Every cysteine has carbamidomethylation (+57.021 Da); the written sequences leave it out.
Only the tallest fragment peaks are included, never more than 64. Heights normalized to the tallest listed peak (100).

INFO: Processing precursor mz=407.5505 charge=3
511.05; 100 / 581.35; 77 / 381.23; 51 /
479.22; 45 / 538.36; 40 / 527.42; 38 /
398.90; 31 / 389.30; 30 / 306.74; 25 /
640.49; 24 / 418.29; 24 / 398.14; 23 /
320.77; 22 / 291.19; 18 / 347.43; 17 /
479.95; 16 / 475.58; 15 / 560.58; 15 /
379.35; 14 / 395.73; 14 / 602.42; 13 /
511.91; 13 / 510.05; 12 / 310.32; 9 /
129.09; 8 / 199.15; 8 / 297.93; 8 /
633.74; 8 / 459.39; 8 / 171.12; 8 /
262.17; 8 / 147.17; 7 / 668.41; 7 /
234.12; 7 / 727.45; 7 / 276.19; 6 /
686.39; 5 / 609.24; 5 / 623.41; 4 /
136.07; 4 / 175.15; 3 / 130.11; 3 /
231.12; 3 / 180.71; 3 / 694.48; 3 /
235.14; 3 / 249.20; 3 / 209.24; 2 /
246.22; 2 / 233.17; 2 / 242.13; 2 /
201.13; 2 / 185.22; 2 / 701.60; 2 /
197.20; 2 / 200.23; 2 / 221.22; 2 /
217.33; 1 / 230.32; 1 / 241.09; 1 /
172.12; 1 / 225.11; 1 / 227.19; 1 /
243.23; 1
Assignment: QREIIYNER - fairly high, 90%
Elemental formula: C52H85N17O17
Precursor mass error: -1.0 ppm
Explained intensity: 26%
Fragment ions:
* 136.07 = imm(Y)
* 175.15 = y1+
* 291.19 = y4++
* 320.77 = b5++
* 418.29 = y3+
* 459.39 = b7++
* 527.42 = b4+
* 581.35 = y4+
* 640.49 = b5+
* 694.48 = y5+

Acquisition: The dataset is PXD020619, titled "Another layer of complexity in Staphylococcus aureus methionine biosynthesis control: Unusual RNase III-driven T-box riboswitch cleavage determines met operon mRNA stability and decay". This sample is of Staphylococcus aureus subsp. aureus str. Newman origin. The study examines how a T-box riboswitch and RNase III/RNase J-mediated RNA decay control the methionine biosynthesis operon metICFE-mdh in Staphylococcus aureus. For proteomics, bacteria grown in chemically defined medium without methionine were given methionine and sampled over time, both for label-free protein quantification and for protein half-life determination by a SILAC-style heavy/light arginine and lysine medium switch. Sample details: strain: Newman; material: cells; medium: chemically defined medium without methionine; treatment: methionine addition after methionine deprivation; dose: 10 mM methionine. Protease used: trypsin. Fragment masses are of low resolution, good to about 0.5 m/z.